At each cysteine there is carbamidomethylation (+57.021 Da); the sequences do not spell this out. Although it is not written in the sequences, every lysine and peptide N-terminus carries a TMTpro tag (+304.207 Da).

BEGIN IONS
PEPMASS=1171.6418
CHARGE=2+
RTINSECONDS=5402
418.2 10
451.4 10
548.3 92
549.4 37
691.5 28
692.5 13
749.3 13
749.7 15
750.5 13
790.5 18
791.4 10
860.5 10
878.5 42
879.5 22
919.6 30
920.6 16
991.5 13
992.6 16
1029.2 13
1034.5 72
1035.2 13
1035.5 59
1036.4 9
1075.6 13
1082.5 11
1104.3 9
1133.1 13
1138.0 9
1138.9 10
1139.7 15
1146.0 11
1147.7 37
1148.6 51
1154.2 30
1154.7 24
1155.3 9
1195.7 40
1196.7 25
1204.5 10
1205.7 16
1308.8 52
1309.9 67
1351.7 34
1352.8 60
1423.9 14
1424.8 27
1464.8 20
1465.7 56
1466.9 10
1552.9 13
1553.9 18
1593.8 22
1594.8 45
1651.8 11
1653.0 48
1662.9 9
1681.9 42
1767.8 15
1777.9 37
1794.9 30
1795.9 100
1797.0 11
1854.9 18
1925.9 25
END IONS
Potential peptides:
* LASDVEDLGFIESNPK (prob. 99%)
Mass error: +1.2 ppm; Share of listed intensity explained: 44%; Protein match: Translation initiation factor IF-3 (infC, A0A291Q4J1); Position in protein: 125-140; Observed mass: 2341.269 Da
What each peak is:
y(1) +K: 451.4
y(4) +SNP: 749.7
y(5) +E: 878.5
y(6) +I: 991.5
y(8) +GF: 1195.7
y(9) +L: 1308.8
y(10) +D: 1423.9
y(11) +E: 1552.9
y(12) +V: 1651.8
b(1) +L: 418.2
b(4) +ASD: 691.5
b(5) +V: 790.5
b(6) +E: 919.6
b(7) +D: 1034.5
b(8) +L: 1147.7
b(10) +GF: 1351.7
b(11) +I: 1464.8
b(12) +E: 1593.8
b(14) +SN: 1794.9
y(5)-H2O: 860.5
b(13)-H2O: 1662.9
b(14)-NH3: 1777.9
y(2) or a(3): 548.3
b(4) M+1: 692.5
b(5) M+1: 791.4
y(5) M+1: 879.5
b(6) M+1: 920.6
y(8) M+1: 1196.7

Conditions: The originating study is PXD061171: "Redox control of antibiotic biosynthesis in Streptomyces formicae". organism=Streptomyces formicae. Sample conditions: material: whole-cell biomass; medium: SFM agar; time: 5 days growth. Protein digestion was performed with trypsin. Instrument and fragmentation method: Orbitrap Eclipse, CID. MS2 resolution: low (0.5 m/z tolerance).